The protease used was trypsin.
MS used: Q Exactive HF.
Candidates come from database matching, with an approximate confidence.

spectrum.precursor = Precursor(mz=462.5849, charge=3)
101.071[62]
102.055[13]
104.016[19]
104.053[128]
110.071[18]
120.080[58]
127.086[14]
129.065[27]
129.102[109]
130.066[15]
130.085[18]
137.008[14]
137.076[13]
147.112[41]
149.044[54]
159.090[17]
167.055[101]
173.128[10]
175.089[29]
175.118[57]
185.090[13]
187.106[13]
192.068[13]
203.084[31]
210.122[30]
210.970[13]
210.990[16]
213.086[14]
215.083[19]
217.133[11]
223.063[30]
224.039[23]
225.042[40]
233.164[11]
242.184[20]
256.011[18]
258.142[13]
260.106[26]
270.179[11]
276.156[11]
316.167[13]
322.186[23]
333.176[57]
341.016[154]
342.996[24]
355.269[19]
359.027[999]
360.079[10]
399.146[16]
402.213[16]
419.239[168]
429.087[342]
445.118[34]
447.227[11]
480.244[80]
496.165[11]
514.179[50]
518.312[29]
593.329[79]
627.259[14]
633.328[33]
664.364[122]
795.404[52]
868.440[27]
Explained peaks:
ion	m/z
y1+ +R	175.118
y2+ +F	322.186
y3+ +P	419.239
y3++	210.122
y5+ +DV	633.328
b2+ +LK	242.184
b3+ +I	355.269
b8+	868.440
y3-NH3+	402.213
imm(E)	102.055
imm(F)	120.080
Top hit: LKIPDGEDVPFR
Posterior probability: 90%
Molecular formula: C63H100N16O19 | Theoretical neutral mass: 1384.7351 Da | Error: -1.6 ppm | Backbone bonds with an ion: 7 of 11 | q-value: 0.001 | Residues the ladder does not order: L1-K2, P4-E7
Looks chimeric with: GAMALFGEK/2 at m/z 462.24, with b2+ 129.065, y1+ 147.112, b3+ 260.106, y2+ 276.156, y3+ 333.176, y4+ 480.244, y5+ 593.329, y6+ 664.364, y7+ 795.404